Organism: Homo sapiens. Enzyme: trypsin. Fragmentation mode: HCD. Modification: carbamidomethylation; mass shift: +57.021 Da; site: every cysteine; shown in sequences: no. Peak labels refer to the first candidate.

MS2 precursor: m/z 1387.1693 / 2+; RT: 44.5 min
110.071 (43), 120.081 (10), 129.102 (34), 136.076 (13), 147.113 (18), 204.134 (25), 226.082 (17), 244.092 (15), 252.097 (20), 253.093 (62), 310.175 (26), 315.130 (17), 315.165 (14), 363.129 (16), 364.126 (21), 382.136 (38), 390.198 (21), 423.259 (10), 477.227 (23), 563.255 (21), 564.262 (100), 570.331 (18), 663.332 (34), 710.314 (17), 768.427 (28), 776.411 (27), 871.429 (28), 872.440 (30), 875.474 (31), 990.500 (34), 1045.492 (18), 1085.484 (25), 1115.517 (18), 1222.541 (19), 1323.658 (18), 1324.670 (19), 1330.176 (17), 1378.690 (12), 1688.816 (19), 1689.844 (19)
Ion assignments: 110.071: H immonium; 120.081: F immonium; 129.102: y1-H2O; 136.076: Y immonium; 147.113: y1; 204.134: y2; 226.082: internal-GEG-H2O; 244.092: internal-GEG; 253.093: b2; 315.165: y3-H2O; 364.126: b3-H2O; 382.136: b3; 390.198: y4; 477.227: y5; 563.255: b5-H2O; 564.262: y6; 663.332: y7; 710.314: b6; 776.411: y8; 875.474: y9; 990.500: y10; 1085.484: b9; 1222.541: b10; 1323.658: y13; 1324.670: y13 iso1; 1688.816: y16
Likeliest peptide: DHEKAEFEVHEVYAVDVLVSSGEGK - 99%
Chemical formula: C122H185N31O43 | Calculated mass: 2772.3243 Da | Mass error: -0.1 ppm | Explained intensity: 72% | Cleavages seen: 15 of 24 | From protein: Proliferation-associated protein 2G4 (PA2G4, Q9UQ80) | Protein positions: 212-236 | Species: Homo sapiens | Observed mass: 2772.324 Da | Order not fixed by the main ion series: D1-H2, K4-E6, F7-V9, E11-V12, Y13-V15, G22-E23